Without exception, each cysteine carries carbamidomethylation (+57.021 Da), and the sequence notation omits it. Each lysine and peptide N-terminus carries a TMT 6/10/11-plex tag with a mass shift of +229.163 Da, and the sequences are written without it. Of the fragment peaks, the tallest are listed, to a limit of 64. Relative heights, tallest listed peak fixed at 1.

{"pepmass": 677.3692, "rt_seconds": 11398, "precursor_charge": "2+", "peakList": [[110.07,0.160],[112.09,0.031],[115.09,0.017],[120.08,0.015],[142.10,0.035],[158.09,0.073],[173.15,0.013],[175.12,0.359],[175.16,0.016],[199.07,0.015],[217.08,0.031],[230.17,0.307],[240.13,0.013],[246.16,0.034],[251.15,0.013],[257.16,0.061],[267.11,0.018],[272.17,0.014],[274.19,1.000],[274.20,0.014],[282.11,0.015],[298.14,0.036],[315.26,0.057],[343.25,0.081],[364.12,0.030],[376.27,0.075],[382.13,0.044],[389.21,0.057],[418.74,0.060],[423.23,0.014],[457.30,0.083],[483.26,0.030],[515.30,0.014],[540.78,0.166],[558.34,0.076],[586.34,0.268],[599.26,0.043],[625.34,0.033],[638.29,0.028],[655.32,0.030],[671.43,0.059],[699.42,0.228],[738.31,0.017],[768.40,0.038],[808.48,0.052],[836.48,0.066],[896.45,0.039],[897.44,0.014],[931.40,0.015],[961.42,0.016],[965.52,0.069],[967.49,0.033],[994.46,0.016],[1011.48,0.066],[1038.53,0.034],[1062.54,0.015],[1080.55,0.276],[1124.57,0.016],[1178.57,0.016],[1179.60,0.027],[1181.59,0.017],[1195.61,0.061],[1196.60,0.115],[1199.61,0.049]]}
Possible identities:
1. LNELHEDVR, probability 99%
PTMs: only the fixed ones
Elemental formula: C55[13C]4H97N16[15N]O19
Precursor mass error: -0.9 ppm
Share of listed intensity explained: 81%
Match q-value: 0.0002
Precursor neutral mass: 1352.724 Da
Residues whose order the peaks leave open: none
Labelled peaks:
110.07 → imm(H)
112.09 → imm(R-NH3)
158.09 → y1-NH3
175.12 → y1
230.17 → tag ion
251.15 → internal LH
257.16 → y2-NH3
267.11 → internal HE
274.19 → y2
315.26 → a1
343.25 → b1
364.12 → internal HED-H2O
382.13 → internal HED
389.21 → y3
418.74 → b5²⁺
457.30 → b2
483.26 → b6²⁺
540.78 → b7²⁺
558.34 → a3
586.34 → b3
638.29 → y5-NH3
655.32 → y5
671.43 → a4
699.42 → b4
768.40 → y6
808.48 → a5
836.48 → b5
897.44 → y7
965.52 → b6
994.46 → y8-NH3
1011.48 → y8
1062.54 → b7-H2O
1080.55 → b7

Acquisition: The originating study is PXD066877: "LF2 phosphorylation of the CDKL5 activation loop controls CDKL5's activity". Source organism: Chlamydomonas reinhardtii. Sample details: method: TMT 6-plex, Q Exactive Plus. The peptides come from proteins digested with trypsin. These are HCD spectra.